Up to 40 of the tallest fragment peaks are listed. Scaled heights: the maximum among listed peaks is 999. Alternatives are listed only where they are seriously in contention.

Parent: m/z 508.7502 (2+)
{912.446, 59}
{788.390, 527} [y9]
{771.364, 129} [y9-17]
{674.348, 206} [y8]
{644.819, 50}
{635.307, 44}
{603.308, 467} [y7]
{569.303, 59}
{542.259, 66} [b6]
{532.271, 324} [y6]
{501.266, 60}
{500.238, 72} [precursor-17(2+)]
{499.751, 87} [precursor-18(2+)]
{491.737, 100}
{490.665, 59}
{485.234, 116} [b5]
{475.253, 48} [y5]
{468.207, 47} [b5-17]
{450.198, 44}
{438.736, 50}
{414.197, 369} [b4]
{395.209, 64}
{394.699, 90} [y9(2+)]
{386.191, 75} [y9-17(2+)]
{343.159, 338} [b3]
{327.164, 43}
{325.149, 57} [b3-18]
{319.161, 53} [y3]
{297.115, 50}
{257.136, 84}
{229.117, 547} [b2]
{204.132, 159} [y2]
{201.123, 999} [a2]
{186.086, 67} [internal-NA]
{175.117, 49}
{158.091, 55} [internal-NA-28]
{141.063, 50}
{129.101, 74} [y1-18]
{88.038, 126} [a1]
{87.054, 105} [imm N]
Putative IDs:
* DINAAGGVDGK (99%)
Modified residues: none
From protein: Branched-chain amino acids ABC transporter-periplasmic leucine binding subunit (livK, Q88NR4)
Protein positions: 55-65
Protein's organism: Pseudomonas putida
Observed mass: 1015.486 Da

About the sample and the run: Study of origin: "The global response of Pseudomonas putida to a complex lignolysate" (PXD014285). Species: Pseudomonas putida KT2440. Sample details: strain: KT2440; material: cell pellet; time: 10 hours. Cleavage enzyme: trypsin. Measurements were performed with 6550 iFunnel Q-TOF LC/MS as the instrument.